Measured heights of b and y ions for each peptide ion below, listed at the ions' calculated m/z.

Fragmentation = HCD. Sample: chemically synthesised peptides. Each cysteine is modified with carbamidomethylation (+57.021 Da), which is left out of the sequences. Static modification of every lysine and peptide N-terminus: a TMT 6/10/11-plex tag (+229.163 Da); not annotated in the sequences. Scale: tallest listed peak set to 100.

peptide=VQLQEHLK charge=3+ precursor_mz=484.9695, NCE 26
313.713 48 y3^2
329.239 9 b1
376.276 84 y1
378.234 6 y4^2
457.297 46 b2
482.774 46 b6^2
489.360 100 y2

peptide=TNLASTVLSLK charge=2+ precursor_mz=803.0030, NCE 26
331.218 44 b1
376.276 100 y1
445.261 30 b2
489.360 42 y2
558.345 66 b3
576.392 72 y3
629.382 78 b4
689.476 72 y4
716.414 36 b5
788.544 38 y5
817.462 35 b6
889.592 31 y6
916.530 63 b7
976.624 71 y7
1029.614 66 b8
1047.661 70 y8
1116.646 35 b9
1160.745 21 y9
1229.730 27 b10
1274.788 30 y10

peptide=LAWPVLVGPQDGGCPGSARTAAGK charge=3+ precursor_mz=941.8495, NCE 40
343.254 69 b1
376.276 33 y1
414.291 100 b2
433.297 10 y2
504.334 7 y3
572.835 7 y10^2
575.371 8 y4
600.371 53 b3
676.419 9 y5
681.362 4 y12^2
697.423 6 b4
709.872 42 y13^2
767.386 4 y14^2
796.492 22 b5
831.415 3 y15^2
879.941 8 y16^2
908.452 26 y17^2
909.576 13 b6
957.986 12 y18^2
1014.528 12 y19^2
1065.666 4 b8
1112.589 13 y21^2
1144.664 13 y10
1205.629 4 y22^2
1361.716 4 y12
1418.737 20 y13
1758.875 3 y16
1815.897 7 y17

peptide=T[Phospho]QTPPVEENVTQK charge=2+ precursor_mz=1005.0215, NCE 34
376.276 37 y1
411.184 34 b1
504.334 25 y2
539.243 9 b2
605.382 47 y3
636.854 4 y9^2
640.290 15 b3
685.380 71 y10^2
704.450 11 y4
735.904 2 y11^2
818.493 21 y5
947.536 55 y6
1076.578 20 y7
1175.647 4 y8
1272.700 16 y9
1369.752 100 y10
1470.800 11 y11
1598.859 5 y12

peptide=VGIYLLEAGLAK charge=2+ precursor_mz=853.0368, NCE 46
329.239 43 b1
376.276 35 y1
386.260 100 b2
447.313 25 y2
499.344 74 b3
560.397 6 y3
617.418 15 y4
662.407 69 b4
688.456 14 y5
775.492 36 b5
817.498 7 y6
888.576 14 b6
930.582 6 y7
1017.618 11 b7
1043.666 2 y8
1088.655 3 b8
1145.677 4 b9
1206.729 1 y9

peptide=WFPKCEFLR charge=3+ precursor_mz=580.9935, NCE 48
175.119 100 y1
218.139 1 y3^2
288.203 10 y2
416.250 63 b1
435.271 26 y3
509.318 27 b4^2
541.305 1 y6^2
563.318 38 b2
564.314 17 y4
589.333 5 b5^2
589.831 15 y7^2
653.855 9 b6^2
660.371 2 b3
663.366 4 y8^2
724.345 6 y5
1081.603 1 y6
1178.655 6 y7
1325.724 1 y8

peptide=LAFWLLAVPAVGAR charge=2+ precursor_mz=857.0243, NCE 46
175.119 45 y1
246.156 4 y2
303.178 10 y3
343.254 96 b1
402.246 7 y4
414.291 100 b2
561.360 75 b3
570.336 37 y6
669.404 10 y7
740.441 13 y8
747.439 56 b4
853.525 14 y9
860.523 44 b5
966.609 13 y10
973.607 13 b6
1044.644 6 b7
1152.689 8 y11
1299.757 5 y12
1370.794 5 y13

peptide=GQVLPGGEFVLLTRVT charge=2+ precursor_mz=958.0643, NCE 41
287.192 27 b1
375.235 4 y3
415.250 100 b2
476.283 5 y4
514.319 74 b3
589.367 4 y5
627.403 59 b4
702.451 3 y6
724.456 1 b5
781.477 3 b6
801.519 2 y7
838.498 2 b7
849.001 3 b14^2
948.588 6 y8
967.541 18 b8
1114.609 11 b9
1134.652 2 y10
1191.673 3 y11
1213.678 6 b10
1288.726 25 y12
1326.762 1 b11
1401.810 5 y13
1500.878 2 y14